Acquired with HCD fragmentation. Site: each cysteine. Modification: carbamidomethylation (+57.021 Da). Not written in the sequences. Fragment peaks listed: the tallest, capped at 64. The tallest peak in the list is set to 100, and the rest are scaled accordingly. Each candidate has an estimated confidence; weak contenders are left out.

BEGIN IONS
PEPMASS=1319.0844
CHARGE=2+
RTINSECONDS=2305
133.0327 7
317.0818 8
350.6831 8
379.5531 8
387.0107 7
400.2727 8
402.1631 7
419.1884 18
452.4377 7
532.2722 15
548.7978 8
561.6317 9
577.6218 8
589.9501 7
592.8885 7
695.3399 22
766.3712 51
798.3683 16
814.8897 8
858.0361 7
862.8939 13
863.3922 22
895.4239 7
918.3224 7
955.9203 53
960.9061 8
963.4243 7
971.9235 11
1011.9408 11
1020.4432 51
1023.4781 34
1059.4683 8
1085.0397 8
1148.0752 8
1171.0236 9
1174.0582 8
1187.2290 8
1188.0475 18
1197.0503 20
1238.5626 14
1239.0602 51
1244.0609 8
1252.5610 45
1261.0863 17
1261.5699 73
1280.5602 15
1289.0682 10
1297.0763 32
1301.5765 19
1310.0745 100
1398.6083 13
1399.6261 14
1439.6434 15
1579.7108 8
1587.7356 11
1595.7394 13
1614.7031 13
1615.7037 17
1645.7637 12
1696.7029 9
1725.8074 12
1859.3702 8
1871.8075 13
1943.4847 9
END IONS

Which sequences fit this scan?
(pyro)-QKTQEEGEERAESEQEAYLRED [99%]

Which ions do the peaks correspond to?
419.1884 y3, 532.2722 y4, 695.3399 y5, 766.3712 y6, 895.4239 y7, 1023.4781 y8, 1439.6434 y12, 1595.7394 y13, 798.3683 y13(2+), 862.8939 y14(2+), 955.9203 y16(2+), 1020.4432 y17(2+), 1398.6083 b12, 1614.7031 b14, 1871.8075 b16, 971.9235 b17(2+), 1188.0475 b20(2+), 1252.5610 b21(2+), 402.1631 y3-NH3, 1011.9408 y17-NH3(2+), 1244.0609 b21-NH3(2+), 1310.0745 p-H2O(2+), 863.3922 y14(2+)+i, 1615.7037 b14+i

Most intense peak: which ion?
The peak at m/z 1310.0745 belongs to p-H2O(2+), i.e. the whole peptide after loss of water.

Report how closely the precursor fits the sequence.
The error is +2.6 ppm, given a calculated m/z of 1319.0810.